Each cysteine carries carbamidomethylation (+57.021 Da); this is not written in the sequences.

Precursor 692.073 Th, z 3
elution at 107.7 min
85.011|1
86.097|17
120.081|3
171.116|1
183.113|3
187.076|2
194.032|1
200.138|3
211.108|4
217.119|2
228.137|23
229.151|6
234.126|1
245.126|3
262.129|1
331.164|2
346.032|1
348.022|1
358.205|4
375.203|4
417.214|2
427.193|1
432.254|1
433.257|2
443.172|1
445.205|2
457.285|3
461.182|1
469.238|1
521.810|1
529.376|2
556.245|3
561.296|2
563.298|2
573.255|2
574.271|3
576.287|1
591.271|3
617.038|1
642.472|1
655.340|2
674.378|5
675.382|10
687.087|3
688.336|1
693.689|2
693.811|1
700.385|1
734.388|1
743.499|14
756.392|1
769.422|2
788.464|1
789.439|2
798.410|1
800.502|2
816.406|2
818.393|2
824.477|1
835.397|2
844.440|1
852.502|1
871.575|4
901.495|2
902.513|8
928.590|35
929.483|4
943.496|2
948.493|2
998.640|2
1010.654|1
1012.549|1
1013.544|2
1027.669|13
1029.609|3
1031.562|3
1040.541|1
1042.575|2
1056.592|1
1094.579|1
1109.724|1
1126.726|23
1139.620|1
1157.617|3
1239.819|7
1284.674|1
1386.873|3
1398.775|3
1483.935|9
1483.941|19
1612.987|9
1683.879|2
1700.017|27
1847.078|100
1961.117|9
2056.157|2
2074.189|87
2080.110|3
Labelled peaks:
  86.097 immonium L/I
  120.081 immonium F
  200.138 a2
  211.108 b2-NH3
  228.137 b2
  245.126 internal PF
  375.203 b3
  445.205 b4-NH3
  529.376 y4
  591.271 b5
  642.472 y5
  688.336 b6
  743.499 y6
  835.397 b7
  871.575 y7
  928.590 y8
  948.493 b8
  1010.654 y9-NH3
  1027.669 y9
  1109.724 y10-NH3
  1126.726 y10
  1239.819 y11
  1386.873 y12
  1483.935 y13
  1612.987 y14
  1700.017 y15
  1847.078 y16
  1961.117 y17
Sequences that fit:
  LNFSEPFIVVGQTLLIRK (confidence 0.99)
PTMs: none
Chemical formula: C98H160N24O25
Calculated mass: 2073.1986 Da
Matched intensity: 57%
Backbone bonds with an ion: 14 of 17
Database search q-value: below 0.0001
Neutral mass: 2073.197 Da

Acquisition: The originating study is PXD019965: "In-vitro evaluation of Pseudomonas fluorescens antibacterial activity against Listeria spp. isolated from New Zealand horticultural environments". The sample is from Pseudomonas fluorescens. Sample details: material: cells; medium: BHI broth; time: 24 h growth; extract: whole-cell lysate, tryptic digest. Protein cleavage by trypsin. The experiment used TripleTOF 6600 as its mass spectrometer.